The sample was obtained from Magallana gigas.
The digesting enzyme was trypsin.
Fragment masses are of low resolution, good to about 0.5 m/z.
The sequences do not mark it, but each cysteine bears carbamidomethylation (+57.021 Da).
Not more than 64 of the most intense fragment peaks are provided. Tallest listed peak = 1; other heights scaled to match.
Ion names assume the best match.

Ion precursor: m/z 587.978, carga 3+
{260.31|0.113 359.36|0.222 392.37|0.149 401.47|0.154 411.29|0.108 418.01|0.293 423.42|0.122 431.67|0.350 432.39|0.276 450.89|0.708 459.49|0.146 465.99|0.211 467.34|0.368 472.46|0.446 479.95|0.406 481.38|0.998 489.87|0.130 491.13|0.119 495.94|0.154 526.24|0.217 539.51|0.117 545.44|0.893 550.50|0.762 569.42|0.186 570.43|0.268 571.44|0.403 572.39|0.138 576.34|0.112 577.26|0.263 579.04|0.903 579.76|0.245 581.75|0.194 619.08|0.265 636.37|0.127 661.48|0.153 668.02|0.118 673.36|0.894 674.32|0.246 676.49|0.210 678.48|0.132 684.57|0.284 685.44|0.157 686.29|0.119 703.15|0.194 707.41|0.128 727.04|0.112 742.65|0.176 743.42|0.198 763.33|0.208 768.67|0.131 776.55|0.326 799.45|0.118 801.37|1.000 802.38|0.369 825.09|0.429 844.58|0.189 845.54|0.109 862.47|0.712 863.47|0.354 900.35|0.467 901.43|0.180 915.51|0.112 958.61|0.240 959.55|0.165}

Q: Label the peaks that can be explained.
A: 411.29 is y3; 526.24 is y4; 673.36 is y5; 801.37 is y6; 900.35 is y7; 450.89 is y7²⁺; 768.67 is y13²⁺; 825.09 is y14²⁺; 550.50 is y14³⁺; 763.33 is b7; 862.47 is b8; 431.67 is b8²⁺; 481.38 is b9²⁺; 545.44 is b10²⁺; 619.08 is b11²⁺; 676.49 is b12²⁺; 727.04 is b13²⁺; 472.46 is b9-H2O²⁺; 674.32 is y5+i; 802.38 is y6+i; 863.47 is b8+i; 901.43 is y7+i

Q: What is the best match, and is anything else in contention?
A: LLHDQVGVVQFDTYK, 0.99

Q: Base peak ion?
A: The peak at m/z 801.37 belongs to y6, i.e. the last 6 residues (QFDTYK), charge 1+.

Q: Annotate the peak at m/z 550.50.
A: mz=550.50; ion=y14³⁺; description=the last 14 residues (LHDQVGVVQFDTYK), charge 3+

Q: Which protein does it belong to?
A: Coatomer subunit alpha (A0A8W8N1H7), residues 957 to 971; it is shared, with other genes numbering 5.